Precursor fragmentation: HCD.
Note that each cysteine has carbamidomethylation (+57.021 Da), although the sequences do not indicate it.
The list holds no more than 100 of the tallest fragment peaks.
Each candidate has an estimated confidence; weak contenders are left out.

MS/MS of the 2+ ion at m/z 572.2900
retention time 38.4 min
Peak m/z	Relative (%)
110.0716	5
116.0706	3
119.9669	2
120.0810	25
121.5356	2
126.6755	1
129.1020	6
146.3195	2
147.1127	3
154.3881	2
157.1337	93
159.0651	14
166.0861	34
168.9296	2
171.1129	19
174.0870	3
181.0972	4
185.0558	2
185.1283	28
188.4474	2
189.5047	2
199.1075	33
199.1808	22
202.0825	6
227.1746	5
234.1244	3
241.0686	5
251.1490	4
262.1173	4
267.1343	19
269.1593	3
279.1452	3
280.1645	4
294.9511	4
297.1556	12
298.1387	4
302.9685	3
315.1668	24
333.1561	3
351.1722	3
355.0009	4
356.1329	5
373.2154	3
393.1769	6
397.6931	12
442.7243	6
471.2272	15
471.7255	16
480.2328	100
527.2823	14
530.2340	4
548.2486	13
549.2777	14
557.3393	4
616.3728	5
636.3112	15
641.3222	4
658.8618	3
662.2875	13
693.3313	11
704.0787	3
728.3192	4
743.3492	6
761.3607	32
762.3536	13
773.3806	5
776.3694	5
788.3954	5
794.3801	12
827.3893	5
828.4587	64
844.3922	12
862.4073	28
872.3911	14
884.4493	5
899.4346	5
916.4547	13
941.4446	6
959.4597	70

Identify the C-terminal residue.
F, that is, phenylalanine.

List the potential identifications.
AIPTVNHSGTF - high, 90%

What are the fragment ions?
y9^2 at 480.23 | a2 at 157.13 | y9 at 959.46 | y1 at 166.09 | PT internal at 199.11 | y7 at 761.36 | b2 at 185.13 | y8 at 862.41 | imm. F at 120.08 | TVN internal at 315.17 | PT-CO internal at 171.11 | y2 at 267.13 | y9-NH3^2 at 471.73 | y9-H2O^2 at 471.23 | PTVNHS internal at 636.31 | PTVNH internal at 549.28 | y5 at 548.25 | y6 at 662.29 | y8-H2O at 844.39 | TVN-H2O internal at 297.16 | y4-H2O at 393.18 | y9-H2O at 941.44 | y7-H2O at 743.35 | imm. H at 110.07 | PT-H2O internal at 181.10 | y5-H2O at 530.23

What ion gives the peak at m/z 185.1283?
m/z 185.1283: b2, the first 2 residues (AI), charge 1+.

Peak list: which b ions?
b2.

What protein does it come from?
Serine/threonine-protein kinase N2 (PKN2, Q16513), residues 524 to 534.